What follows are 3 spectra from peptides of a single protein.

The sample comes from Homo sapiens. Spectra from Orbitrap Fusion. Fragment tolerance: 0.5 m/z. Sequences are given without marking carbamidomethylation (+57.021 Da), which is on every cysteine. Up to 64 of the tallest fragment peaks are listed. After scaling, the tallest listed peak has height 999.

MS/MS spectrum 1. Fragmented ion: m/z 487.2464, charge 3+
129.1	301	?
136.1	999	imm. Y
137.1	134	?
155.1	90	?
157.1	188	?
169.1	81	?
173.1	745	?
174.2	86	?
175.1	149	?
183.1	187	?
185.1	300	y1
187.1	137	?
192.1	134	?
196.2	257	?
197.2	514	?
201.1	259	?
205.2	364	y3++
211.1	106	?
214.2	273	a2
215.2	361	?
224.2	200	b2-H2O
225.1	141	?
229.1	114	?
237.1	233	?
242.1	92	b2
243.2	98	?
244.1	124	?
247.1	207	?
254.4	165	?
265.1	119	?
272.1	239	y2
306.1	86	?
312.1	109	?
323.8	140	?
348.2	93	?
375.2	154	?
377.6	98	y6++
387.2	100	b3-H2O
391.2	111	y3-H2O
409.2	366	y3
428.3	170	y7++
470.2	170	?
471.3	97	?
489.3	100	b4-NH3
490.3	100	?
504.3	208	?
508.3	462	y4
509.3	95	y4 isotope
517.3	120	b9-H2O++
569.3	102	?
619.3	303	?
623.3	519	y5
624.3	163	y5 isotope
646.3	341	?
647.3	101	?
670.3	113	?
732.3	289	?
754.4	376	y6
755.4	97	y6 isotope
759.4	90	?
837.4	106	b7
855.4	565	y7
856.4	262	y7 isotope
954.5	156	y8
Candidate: QLYTVTMDVHSR[+10.0083]
Certainty: secure, 99%
Close rivals: n/a

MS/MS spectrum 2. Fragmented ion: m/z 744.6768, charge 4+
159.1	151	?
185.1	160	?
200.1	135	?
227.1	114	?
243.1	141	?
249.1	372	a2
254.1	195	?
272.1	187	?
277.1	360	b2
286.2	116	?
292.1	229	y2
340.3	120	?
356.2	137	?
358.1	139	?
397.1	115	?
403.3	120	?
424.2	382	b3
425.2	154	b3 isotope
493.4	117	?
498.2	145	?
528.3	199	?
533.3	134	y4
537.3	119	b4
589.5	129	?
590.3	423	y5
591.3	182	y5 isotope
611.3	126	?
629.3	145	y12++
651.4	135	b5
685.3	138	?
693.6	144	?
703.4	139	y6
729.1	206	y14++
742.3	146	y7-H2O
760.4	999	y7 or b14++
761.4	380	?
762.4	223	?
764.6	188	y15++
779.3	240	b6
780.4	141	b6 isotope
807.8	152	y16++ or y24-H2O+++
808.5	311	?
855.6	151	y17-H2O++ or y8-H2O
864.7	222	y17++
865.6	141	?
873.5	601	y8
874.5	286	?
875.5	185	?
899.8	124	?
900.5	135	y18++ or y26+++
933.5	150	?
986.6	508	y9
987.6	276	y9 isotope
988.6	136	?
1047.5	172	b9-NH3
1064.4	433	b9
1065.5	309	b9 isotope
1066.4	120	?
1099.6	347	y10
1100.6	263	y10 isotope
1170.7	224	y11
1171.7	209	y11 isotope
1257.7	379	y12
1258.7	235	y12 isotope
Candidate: IYFLNQLGDLALSAAQSALLLGIGLQHK[+8.0142]
Certainty: secure, 99%
Close rivals: n/a

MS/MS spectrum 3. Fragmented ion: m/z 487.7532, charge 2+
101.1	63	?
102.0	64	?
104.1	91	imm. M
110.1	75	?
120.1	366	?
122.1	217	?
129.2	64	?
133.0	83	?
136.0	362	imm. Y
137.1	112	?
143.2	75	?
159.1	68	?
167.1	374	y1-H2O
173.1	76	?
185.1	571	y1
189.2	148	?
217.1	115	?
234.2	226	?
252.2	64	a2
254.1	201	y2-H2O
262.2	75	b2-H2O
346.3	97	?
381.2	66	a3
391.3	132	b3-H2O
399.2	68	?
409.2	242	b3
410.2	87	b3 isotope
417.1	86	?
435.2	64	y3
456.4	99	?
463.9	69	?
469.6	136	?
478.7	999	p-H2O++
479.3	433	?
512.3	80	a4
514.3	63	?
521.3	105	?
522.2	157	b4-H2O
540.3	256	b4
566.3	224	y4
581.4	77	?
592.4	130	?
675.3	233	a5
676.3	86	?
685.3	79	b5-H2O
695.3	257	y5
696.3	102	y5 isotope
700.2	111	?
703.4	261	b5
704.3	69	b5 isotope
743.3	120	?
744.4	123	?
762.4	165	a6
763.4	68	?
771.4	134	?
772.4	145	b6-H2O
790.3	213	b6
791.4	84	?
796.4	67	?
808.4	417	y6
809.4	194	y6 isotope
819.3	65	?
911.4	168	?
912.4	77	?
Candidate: R[+10.0083]LEMYSR[+10.0083]
Certainty: secure, 99%
Close rivals: n/a

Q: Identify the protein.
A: RNA cytidine acetyltransferase (NAT10, Q9H0A0).

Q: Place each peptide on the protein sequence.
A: QLYTVTMDVHSR (159-170), RLEMYSR (824-830), IYFLNQLGDLALSAAQSALLLGIGLQHK (848-875).

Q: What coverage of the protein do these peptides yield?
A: 47 of the 1025 residues, or 5%.